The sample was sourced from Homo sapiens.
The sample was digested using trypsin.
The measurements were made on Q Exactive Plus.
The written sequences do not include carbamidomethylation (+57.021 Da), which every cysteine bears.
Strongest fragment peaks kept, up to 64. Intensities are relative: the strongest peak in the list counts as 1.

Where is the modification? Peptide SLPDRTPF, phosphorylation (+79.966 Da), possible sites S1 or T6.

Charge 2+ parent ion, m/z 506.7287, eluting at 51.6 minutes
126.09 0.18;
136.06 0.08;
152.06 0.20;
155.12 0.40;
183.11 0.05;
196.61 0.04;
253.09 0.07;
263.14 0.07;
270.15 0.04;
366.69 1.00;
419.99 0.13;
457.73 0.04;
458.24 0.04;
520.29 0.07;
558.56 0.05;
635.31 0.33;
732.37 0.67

The observation of y6++ at 366.69, y5+ at 635.31 and y6+ at 732.37 is consistent with S1 and inconsistent with T6. So it is S1: S(ph)LPDRTPF.

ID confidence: very high
Assignments:
- y2+, 263.14
- y4+, 520.29
- y5+, 635.31
- y6+, 732.37
- y6++, 366.69
- b2-H3PO4+, 183.11
- a2+, 253.09